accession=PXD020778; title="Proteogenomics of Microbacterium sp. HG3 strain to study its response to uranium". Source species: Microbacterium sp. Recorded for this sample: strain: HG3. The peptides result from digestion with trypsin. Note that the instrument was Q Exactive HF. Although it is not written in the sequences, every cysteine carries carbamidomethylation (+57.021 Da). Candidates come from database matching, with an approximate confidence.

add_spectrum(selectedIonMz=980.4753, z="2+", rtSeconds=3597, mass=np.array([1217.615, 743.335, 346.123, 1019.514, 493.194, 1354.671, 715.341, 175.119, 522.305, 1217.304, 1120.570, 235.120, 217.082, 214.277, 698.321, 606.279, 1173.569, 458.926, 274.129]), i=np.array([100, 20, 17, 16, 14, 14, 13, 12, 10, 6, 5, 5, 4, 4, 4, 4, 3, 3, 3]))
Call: SEEFLHPTPVGEDTFVR, firm
Modified residues: none
Monoisotopic mass: 1958.9374 Da
Bond coverage: 9 of 16
Precursor neutral mass: 1958.936 Da
Order taken from the database: S1-E2, P9-D13, T14-V16
Identified fragments: 175.12 y1, 217.08 b2, 235.12 int(HP), 346.12 b3, 493.19 b4, 522.31 y4, 606.28 b5, 715.34 a6, 743.34 b6, 1019.51 y9, 1120.57 y10, 1217.62 y11, 1354.67 y12